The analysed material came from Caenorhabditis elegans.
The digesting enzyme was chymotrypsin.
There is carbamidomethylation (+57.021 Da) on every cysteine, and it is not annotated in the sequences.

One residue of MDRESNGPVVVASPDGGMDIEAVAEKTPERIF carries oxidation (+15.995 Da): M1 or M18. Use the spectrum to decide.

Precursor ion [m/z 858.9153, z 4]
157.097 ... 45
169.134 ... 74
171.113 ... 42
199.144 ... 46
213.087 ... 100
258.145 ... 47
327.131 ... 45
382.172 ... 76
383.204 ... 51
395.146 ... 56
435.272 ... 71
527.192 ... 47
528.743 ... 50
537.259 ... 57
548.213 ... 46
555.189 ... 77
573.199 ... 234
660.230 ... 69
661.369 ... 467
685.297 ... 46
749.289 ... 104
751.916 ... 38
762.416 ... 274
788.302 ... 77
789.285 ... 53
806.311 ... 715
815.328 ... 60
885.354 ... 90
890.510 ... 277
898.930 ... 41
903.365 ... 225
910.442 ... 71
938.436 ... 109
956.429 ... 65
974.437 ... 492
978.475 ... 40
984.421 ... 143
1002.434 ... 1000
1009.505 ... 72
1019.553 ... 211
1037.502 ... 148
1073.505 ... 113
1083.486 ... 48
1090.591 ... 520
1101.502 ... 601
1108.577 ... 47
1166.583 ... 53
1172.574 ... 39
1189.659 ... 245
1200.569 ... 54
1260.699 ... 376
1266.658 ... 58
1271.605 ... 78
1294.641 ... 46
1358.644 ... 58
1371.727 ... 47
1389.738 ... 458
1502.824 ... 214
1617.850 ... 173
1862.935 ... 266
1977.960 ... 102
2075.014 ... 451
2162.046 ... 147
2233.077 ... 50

Site assignment: M1 (M[+15.9949]DRESNGPVVVASPDGGMDIEAVAEKTPERIF). b7+ at 806.311, b9+ at 1002.434 and b10+ at 1101.502 can be matched with the modification on M1, but not with it on M18.

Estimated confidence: very high
Ions assigned:
- VA internal, 171.113
- VV internal, 199.144
- PD internal, 213.087
- EK internal, 258.145
- PDGG internal, 327.131
- PER internal, 383.204
- b7-NH3++, 395.146
- y3+, 435.272
- b4+, 548.213
- PDGGMD internal, 573.199
- y5+, 661.369
- b6+, 749.289
- y13++, 751.916
- y6+, 762.416
- b7-H2O+, 788.302
- b7-NH3+, 789.285
- b7+, 806.311
- b8-H2O+, 885.354
- y7+, 890.510
- b8+, 903.365
- b9-CH4SO+, 938.436
- a9+, 974.437
- b9-H2O+, 984.421
- b9+, 1002.434
- y8+, 1019.553
- b10-CH4SO+, 1037.502
- a10+, 1073.505
- b10-H2O+, 1083.486
- y9+, 1090.591
- b10+, 1101.502
- y22++, 1166.583
- a11+, 1172.574
- y10+, 1189.659
- b11+, 1200.569
- y11+, 1260.699
- b12+, 1271.605
- b13-CH4SO+, 1294.641
- b13+, 1358.644
- y12-H2O+, 1371.727
- y12+, 1389.738
- y13+, 1502.824
- y14+, 1617.850
- y17+, 1862.935
- y18+, 1977.960
- y19+, 2075.014
- y20+, 2162.046
- y21+, 2233.077